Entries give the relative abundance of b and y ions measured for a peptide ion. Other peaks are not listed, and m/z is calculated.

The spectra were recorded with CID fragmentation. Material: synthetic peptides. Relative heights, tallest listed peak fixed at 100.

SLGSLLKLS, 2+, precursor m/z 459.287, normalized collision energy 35
201.123	32	b2
219.134	15	y2
258.145	5	b3
345.177	7	b4
347.229	18	y3
350.224	7	b7^2
359.229	3	y7^2
406.766	32	b8^2
415.771	4	y8^2
571.345	12	b6
573.397	15	y5
660.429	10	y6
699.440	27	b7
717.451	100	y7
812.524	38	b8

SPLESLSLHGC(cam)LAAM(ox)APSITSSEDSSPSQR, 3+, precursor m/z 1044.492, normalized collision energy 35
390.210	3	y3
427.219	5	b4
453.202	2	y8^2
482.759	2	b9^2
487.262	28	y4
496.718	2	y9^2
514.251	5	b5
540.234	4	y10^2
574.294	15	y5
590.757	2	y11^2
591.285	4	b11^2
627.335	4	b6
647.827	8	b12^2
661.326	14	y6
683.345	6	b13^2
690.815	4	y13^2
714.367	5	b7
718.864	11	b14^2
739.342	45	y14^2
774.860	17	y15^2
776.353	19	y7
792.381	31	b15^2
827.900	42	b16^2
848.378	17	y16^2
876.426	10	b17^2
883.897	13	y17^2
905.396	19	y8
919.942	12	b18^2
964.510	11	b9
975.957	9	y19^2
976.484	30	b19^2
992.428	29	y9
1021.531	6	b10
1027.008	100	b20^2
1055.973	2	y20^2
1070.524	8	b21^2
1079.460	35	y10
1084.483	8	y21^2
1114.040	7	b22^2
1153.013	7	y22^2
1178.562	7	b23^2
1180.508	57	y11
1181.562	36	b11
1209.555	4	y23^2
1236.075	4	b24^2
1253.071	6	y24^2
1279.591	21	b25^2
1293.592	9	y12
1294.646	17	b12
1309.613	7	y25^2
1323.107	43	b26^2
1353.129	5	y26^2
1365.683	22	b13
1371.633	6	b27^2
1380.624	5	y13
1415.150	4	b28^2
1417.650	6	y27^2
1436.720	14	b14
1474.192	4	y28^2
1477.677	71	y14
1479.179	34	b29^2
1548.714	9	y15
1583.756	18	b15
1654.793	27	b16
1695.749	2	y16
1766.786	3	y17
1838.878	1	b18

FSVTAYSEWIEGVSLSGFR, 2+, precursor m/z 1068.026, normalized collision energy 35
379.209	7	y3
466.241	15	y4
579.325	13	y5
666.357	100	y6
669.324	2	b6
756.356	1	b7
765.425	11	y7
815.399	3	y14^2
822.447	65	y8
850.918	2	y15^2
885.399	5	b8
901.441	2	y16^2
950.976	3	y17^2
951.489	60	y9
1184.562	8	b10
1250.653	36	y11
1313.605	13	b11
1370.626	6	b12
1379.695	14	y12
1466.727	30	y13
1469.695	22	b13
1556.727	4	b14
1629.791	17	y14
1669.811	2	b15
1700.828	5	y15
1756.843	4	b16
1801.875	2	y16
1960.933	2	b18

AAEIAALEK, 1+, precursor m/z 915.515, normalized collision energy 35
272.124	4	b3
276.155	2	y2
385.208	17	b4
389.239	23	y3
456.245	30	b5
460.277	34	y4
527.282	100	b6
531.314	37	y5
640.366	56	b7
644.398	45	y6
769.409	41	b8
773.440	12	y7
844.477	3	y8

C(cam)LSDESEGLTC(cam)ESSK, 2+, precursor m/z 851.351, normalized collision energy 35
274.122	6	b2
321.177	10	y3
361.154	13	b3
441.205	6	y8^2
450.219	6	y4
476.181	16	b4
605.224	23	b5
610.250	77	y5
613.764	3	y11^2
692.256	13	b6
711.298	100	y6
714.793	10	y13^2
771.335	10	y14^2
821.298	19	b7
824.382	39	y7
878.320	6	b8
881.403	90	y8
991.404	32	b9
1010.446	35	y9
1092.451	10	b10
1097.478	77	y10
1226.521	26	y11
1341.547	19	y12
1381.525	6	b12
1428.579	65	y13
1468.557	6	b13
1555.589	10	b14